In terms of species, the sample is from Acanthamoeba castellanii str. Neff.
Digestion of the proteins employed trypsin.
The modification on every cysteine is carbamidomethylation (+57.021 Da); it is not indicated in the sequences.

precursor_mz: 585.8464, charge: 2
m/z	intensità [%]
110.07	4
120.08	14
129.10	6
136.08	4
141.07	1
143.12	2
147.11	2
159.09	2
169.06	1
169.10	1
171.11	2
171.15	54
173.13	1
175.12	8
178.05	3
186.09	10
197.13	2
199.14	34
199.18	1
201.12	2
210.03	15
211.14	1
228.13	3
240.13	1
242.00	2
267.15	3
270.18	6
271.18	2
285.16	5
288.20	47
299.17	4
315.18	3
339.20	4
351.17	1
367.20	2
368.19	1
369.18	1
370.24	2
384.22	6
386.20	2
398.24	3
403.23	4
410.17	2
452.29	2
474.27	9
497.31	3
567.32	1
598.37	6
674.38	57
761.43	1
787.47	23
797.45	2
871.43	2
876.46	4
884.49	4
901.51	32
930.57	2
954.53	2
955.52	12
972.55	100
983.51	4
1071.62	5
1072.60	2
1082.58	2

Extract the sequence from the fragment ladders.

The precursor sits at m/z 585.8464 with charge 2+, so the neutral mass is 1169.678 Da.

From a start of water plus a proton (19.018), the y ions read from the C-terminal end:
y1 175.12: +156.10 = R
y2 288.20: +113.08 = L/I
y3 403.23: +115.03 = D
y4 474.27: +71.04 = A
y6 674.38: +200.11 = a gap that could be L/I + S, or T + V
y7 787.47: +113.09 = L/I
y8 901.51: +114.04 = N
y9 972.55: +71.04 = A
y10 1071.62: +99.07 = V
Interval from the last y ion to the full peptide (MH+): 99.07 = V

b-ion ladder, read starting at the N-terminus, from a single proton (1.007):
b2 199.14: +198.13 = perhaps V + V
b3 270.18: +71.04 = A
b4 384.22: +114.04 = N
b5 497.31: +113.09 = L/I

What the steps support is VVANL<200.11>ADLR; they leave the rest open. Read L as L or I.

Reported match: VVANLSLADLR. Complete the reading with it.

SL weighs 200.116, for the gap of 200.11.
Peptide mass: 1169.677 Da (calculated).

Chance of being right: 99%
Peak assignments:
- 972.55: y9
- 674.38: y6
- 171.15: a2
- 288.20: y2
- 199.14: b2
- 901.51: y8
- 787.47: y7
- 955.52: y9-17
- 186.09: internal-AN
- 474.27: y4
- 175.12: y1
- 270.18: b3
- 384.22: b4
- 285.16: internal-VAN
- 1071.62: y10
- 403.23: y3
- 299.17: internal-ANL
- 884.49: y8-17
- 398.24: internal-VANL
- 228.13: internal-NL
- 497.31: b5
- 143.12: internal-VA-28
- 367.20: b4-17
- 171.11: internal-VA
- 201.12: internal-LS
- 271.18: y2-17
- 954.53: y9-18
- 386.20: y3-17
- 567.32: b6-17
- 173.13: internal-LS-28